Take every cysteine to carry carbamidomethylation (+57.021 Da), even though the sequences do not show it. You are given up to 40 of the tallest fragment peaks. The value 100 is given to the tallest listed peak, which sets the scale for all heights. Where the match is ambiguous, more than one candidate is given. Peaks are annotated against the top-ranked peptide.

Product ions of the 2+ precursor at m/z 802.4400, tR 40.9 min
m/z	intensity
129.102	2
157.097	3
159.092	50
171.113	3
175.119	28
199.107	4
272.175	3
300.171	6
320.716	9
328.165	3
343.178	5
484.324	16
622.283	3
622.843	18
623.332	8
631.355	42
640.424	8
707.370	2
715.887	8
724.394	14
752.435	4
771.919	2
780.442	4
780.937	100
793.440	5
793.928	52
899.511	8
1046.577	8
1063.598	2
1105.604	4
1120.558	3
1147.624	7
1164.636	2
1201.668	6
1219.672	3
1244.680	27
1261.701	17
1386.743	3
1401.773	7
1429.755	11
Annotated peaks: 175.119 = y1 +R | 484.324 = y4 +PLV | 640.424 = y5 +R | 1063.598 = y8 +FFE | 1164.636 = y9 +T | 1261.701 = y10 +P | 631.355 = y10^2 | 724.394 = y11^2 +W | 157.097 = b1 +[+43.0058]-L | 343.178 = b2 +W | 1120.558 = b8 | 1429.755 = b11 +PLV | 752.435 = y6-NH3 | 899.511 = y7-NH3 | 1046.577 = y8-NH3 | 1147.624 = y9-NH3 | 1244.680 = y10-NH3 | 622.843 = y10-NH3^2 | 715.887 = y11-NH3^2 | 129.102 = a1 | 1401.773 = a11 | 793.440 = precursor-H2O^2 | 793.928 = precursor-NH3^2 | 171.113 = int. PT-CO | 199.107 = int. PT | 622.283 = int. PTFFE | 159.092 = imm. W
Top hit: [+43.0058]-LWPTFFERPLVR
How sure: almost certain
Chemical formula: C78H114N20O17 | Calculated monoisotopic mass: 1602.8671 Da | Protein match: Aldo-keto reductase family 1 member B10 (AKR1B10, O60218) | Protein's organism: Homo sapiens | Observed mass: 1602.865 Da

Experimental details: Source species: Homo sapiens. Recorded for this sample: run type: fraction series; strain: MHCC97H; material: cells; health: hepatocellular carcinoma; method: Q Exactive, data-dependent LC-MS/MS; fraction: fraction 22. The technique used to fragment the peptides was HCD.